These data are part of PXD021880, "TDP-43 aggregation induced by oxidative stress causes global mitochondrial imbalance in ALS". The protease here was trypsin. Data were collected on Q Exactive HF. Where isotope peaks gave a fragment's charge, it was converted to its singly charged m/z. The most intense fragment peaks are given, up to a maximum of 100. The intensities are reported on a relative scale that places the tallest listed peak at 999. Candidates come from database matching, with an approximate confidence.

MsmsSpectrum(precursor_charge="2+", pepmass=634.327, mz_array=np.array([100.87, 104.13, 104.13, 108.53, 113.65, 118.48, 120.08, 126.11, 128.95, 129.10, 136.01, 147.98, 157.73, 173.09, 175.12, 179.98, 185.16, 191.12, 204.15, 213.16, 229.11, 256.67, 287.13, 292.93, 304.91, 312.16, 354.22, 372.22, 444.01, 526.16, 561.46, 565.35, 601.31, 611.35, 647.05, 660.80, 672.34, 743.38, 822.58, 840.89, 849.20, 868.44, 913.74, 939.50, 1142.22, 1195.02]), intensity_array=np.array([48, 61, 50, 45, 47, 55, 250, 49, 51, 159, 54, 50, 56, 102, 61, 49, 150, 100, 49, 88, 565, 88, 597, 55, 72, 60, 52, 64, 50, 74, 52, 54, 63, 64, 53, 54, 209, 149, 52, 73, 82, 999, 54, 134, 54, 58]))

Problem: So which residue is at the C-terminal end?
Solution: R = arginine.

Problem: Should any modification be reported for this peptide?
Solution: Yes, it carries carbamidomethylation on C6.

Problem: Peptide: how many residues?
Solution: 11 residues.

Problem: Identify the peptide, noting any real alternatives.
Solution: TANIPC(+57.02)PEPIR (98%)

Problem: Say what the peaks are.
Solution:
y1	175.12
y5	611.35
y7	868.44
b2	173.09
b3	287.13

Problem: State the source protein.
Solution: Serine/threonine-protein kinase RIO1 (Riok1, Q922Q2), residues 258 to 268.

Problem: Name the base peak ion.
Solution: The peak at m/z 868.44 is y7: the last 7 residues (PCPEPIR), charge 1+.

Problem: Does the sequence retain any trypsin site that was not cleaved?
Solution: Missed sites: 0.

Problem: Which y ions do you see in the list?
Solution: y1, y5 and y7.